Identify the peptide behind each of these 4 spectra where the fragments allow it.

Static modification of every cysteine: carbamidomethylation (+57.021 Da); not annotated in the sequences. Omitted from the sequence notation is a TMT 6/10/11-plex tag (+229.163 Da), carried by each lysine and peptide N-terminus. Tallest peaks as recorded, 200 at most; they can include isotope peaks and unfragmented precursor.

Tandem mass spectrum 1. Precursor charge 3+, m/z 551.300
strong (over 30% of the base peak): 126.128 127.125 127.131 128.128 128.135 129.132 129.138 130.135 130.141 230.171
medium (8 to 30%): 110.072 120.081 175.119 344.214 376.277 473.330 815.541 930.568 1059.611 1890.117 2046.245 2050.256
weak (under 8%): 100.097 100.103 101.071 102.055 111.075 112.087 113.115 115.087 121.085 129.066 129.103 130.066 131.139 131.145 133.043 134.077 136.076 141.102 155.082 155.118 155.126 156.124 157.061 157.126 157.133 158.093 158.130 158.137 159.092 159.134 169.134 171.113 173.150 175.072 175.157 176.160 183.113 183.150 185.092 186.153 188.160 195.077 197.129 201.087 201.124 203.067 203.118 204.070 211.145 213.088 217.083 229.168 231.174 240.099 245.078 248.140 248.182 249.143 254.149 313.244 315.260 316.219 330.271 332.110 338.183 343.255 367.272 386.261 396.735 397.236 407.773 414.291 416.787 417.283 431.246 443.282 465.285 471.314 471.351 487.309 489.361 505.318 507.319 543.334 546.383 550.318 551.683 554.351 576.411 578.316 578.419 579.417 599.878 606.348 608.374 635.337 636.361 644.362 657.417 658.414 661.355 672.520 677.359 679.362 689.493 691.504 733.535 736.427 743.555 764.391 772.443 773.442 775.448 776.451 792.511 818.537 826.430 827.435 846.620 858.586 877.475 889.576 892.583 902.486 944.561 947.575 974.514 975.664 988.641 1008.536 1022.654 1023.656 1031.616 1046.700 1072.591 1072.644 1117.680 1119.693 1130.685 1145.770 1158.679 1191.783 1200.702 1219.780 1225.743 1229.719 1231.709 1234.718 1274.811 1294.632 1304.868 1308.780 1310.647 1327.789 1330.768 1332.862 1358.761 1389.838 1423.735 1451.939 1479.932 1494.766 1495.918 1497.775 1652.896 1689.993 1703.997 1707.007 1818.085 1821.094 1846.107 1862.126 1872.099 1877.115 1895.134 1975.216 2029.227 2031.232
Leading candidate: IWDTDREMK
Probability correct: 60%
Peak identities: immonium E (102.055); immonium R-NH3 (112.087); tag reporter (126.128); tag reporter (127.125); tag reporter (127.131); tag reporter (128.128); tag reporter (128.135); tag reporter (129.132); tag reporter (129.138); tag reporter (130.135); tag reporter (130.141); tag reporter (131.139); tag reporter (131.145); immonium W (159.092); whole tag (230.171); whole tag isotope (231.174); a1 (315.260); b1 (343.255); y1 (376.277); y4 2+ (396.735); y2 (507.319); y3 (636.361); b3 (644.362); y6 (1008.536)

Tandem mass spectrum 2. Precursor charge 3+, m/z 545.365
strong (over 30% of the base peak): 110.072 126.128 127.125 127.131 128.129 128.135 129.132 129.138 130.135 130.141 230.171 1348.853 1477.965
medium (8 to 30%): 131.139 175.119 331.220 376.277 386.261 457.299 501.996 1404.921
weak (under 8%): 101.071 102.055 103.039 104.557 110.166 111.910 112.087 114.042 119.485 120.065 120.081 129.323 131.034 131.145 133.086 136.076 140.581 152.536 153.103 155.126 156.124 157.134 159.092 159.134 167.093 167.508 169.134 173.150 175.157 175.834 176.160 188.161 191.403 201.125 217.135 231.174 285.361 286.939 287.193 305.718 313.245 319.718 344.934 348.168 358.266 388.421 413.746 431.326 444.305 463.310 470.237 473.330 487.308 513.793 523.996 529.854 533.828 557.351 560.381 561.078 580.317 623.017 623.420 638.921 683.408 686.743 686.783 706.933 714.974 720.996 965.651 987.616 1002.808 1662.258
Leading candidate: TLASVKISK
Probability correct: 85%
Backbone bonds with an ion: 6 of 8
Organism: Homo sapiens
Peak identities: tag reporter (126.128); tag reporter (127.125); tag reporter (127.131); tag reporter (128.129); tag reporter (128.135); tag reporter (129.132); tag reporter (129.138); tag reporter (130.135); tag reporter (130.141); tag reporter (131.139); tag reporter (131.145); whole tag (230.171); whole tag isotope (231.174); b1 (331.220); y1-H2O (358.266); y1 (376.277); b2 (444.305); y2 (463.310); b6 2+ (529.854); y6 2+ (560.381)

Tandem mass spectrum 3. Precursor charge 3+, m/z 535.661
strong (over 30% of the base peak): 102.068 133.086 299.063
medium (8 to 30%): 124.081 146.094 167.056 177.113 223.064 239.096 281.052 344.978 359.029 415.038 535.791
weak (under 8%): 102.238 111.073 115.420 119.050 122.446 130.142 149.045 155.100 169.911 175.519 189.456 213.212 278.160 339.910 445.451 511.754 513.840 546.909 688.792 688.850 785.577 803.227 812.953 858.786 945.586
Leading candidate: none found

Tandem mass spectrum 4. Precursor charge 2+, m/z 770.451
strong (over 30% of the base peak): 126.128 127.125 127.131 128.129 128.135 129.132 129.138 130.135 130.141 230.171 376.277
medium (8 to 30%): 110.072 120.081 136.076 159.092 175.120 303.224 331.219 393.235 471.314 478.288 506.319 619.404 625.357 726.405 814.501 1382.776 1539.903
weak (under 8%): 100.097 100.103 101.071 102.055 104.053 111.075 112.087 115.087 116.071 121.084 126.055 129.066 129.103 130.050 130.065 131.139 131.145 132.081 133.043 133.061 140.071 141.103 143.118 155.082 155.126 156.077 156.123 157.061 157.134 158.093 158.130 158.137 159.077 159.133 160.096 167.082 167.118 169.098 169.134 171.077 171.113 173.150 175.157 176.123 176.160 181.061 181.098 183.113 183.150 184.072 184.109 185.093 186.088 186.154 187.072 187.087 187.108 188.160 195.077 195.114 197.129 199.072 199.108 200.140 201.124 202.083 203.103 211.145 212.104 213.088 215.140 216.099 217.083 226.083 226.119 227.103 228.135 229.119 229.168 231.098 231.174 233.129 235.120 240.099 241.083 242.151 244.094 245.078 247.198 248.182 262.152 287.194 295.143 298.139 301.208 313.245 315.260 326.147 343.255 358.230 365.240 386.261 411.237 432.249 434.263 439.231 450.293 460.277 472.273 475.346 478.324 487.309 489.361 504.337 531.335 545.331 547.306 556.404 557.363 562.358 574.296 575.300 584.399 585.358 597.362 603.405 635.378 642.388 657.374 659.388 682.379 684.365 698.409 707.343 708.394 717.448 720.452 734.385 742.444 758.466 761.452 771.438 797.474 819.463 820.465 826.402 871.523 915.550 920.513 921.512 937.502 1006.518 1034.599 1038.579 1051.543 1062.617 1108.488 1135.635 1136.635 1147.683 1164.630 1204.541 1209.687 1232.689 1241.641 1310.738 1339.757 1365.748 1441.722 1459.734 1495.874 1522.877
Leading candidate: no reliable match

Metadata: The sample comes from Homo sapiens. Tryptic digestion, TMT 10-plex labelling of eight samples, pooling, basic reversed-phase HPLC into 12 fractions; each fraction analysed directly for proteome and after phosphopeptide enrichment; HCD on Q Exactive HF-X; MaxQuant/Andromeda peak lists. Peptides were produced with trypsin as the protease. The data come from Q Exactive HF-X. Fragment m/z values are singly charged equivalents where a charge could be assigned, and as recorded otherwise.